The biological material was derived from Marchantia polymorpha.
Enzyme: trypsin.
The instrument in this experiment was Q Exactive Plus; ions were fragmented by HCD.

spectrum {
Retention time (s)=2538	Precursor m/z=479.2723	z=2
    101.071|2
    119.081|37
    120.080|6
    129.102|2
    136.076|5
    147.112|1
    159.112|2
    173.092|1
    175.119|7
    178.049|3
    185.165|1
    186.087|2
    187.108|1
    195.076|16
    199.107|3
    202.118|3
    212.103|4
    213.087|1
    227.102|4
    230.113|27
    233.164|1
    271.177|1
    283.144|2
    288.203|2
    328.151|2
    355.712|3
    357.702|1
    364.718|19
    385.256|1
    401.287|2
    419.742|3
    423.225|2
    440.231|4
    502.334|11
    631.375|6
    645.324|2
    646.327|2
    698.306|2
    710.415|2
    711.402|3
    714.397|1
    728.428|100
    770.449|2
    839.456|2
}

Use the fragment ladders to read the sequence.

The neutral mass of the precursor (m/z 479.2723, 2+) is 956.530 Da.

y series, C-terminal end first, starting from the mass of water plus a proton (19.018):
y1 175.119: +156.101 = R
y2 288.203: +113.084 = L/I
y3 401.287: +113.084 = L/I
y4 502.334: +101.047 = T
y5 631.375: +129.041 = E
y6 728.428: +97.053 = P
Subtract the last y ion from the whole peptide (MH+): 229.11 = a gap that fits Q + T (order open)

Partial sequence: <gap 229.11>PETLLR. L is written for L/I.

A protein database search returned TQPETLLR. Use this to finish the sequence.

- TQ: calculated 229.106, observed 229.11
Its calculated mass is 956.529 Da, and the precursor gives 956.530.

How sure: 99%
Marked peaks:
- y(6), 728.428
- b(2), 230.113
- y(6) 2+, 364.718
- y(4), 502.334
- y(1), 175.119
- y(5), 631.375
- b(2)-H2O, 212.103
- int PE, 227.102
- y(6)-H2O 2+, 355.712
- a(2), 202.118
- int PE-CO, 199.107
- y(6)-NH3, 711.402
- y(7)-H2O 2+, 419.742
- y(7)-NH3, 839.456
- Q immonium, 101.071
- int PET, 328.151
- y(6)-H2O, 710.415
- y(2), 288.203
- y(3), 401.287
- b(2)-NH3, 213.087
- y(2)-NH3, 271.177